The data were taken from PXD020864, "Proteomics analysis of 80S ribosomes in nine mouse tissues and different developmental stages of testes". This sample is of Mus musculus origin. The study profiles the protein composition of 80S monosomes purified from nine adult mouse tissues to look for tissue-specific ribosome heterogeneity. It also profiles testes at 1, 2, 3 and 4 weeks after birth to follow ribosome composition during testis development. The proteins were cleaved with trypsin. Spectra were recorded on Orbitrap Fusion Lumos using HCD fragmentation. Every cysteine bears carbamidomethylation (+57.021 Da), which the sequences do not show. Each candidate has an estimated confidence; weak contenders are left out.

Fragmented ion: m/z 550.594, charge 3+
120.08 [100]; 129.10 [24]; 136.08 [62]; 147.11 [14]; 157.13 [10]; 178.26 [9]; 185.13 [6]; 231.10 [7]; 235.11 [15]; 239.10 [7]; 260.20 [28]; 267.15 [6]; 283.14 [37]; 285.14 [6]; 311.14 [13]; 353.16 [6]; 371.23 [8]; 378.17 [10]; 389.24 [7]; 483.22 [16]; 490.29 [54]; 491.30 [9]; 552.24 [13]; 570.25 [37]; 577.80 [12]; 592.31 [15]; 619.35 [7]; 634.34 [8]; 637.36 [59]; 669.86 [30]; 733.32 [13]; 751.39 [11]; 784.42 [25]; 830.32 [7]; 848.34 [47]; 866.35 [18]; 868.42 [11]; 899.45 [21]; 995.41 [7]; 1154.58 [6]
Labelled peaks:
120.08 → imm F
129.10 → y1-H2O
136.08 → imm Y
147.11 → y1
231.10 → internal-TE
260.20 → y2
371.23 → y3-H2O
378.17 → internal-FTE
389.24 → y3
483.22 → b5-H2O
490.29 → y4
570.25 → b6-H2O
619.35 → y5-H2O
637.36 → y5
733.32 → b7-H2O
784.42 → y6
848.34 → b8-H2O
866.35 → b8
899.45 → y7
995.41 → b9-H2O
Sequence: EGAKDSYDFFTEIK
Confidence in the match: confident, 99%
Lower-ranked matches: none in contention
Formula: C75H108N16O26
Source protein: 2-aminomuconic semialdehyde dehydrogenase (Aldh8a1, Q8BH00)
Residues: 468-481
Stretches of unproven order: E1-Y7